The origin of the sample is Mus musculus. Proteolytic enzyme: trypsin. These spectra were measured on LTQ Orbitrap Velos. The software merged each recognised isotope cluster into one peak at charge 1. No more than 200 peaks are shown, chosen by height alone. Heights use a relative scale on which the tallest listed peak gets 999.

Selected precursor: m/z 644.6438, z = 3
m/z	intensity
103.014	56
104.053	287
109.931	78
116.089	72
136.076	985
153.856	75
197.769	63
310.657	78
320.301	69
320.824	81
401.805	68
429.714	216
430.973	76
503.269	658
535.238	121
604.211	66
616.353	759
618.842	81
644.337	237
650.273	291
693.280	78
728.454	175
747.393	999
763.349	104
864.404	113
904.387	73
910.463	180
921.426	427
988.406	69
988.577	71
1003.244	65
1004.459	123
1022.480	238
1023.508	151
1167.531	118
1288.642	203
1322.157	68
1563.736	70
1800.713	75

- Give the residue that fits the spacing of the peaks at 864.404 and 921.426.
  The step is 57.022; glycine (G) has residue mass 57.021 and matches it.

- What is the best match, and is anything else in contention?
  #1 [TMT6plex]-GTDIMYTGTLDC[Propionamide]WR (0.99)

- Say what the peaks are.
  535.238 [y3] | 650.273 [y4] | 763.349 [y5] | 864.404 [y6] | 921.426 [y7] | 1022.480 [y8] | 503.269 [b3] | 616.353 [b4] | 747.393 [b5] | 910.463 [b6] | 904.387 [y7-NH3] | 1004.459 [y8-H2O] | 1167.531 [y9-H2O] | 104.053 [immonium M] | 136.076 [immonium Y]

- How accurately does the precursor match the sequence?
  Theoretical m/z 644.6446; mass error -1.3 ppm.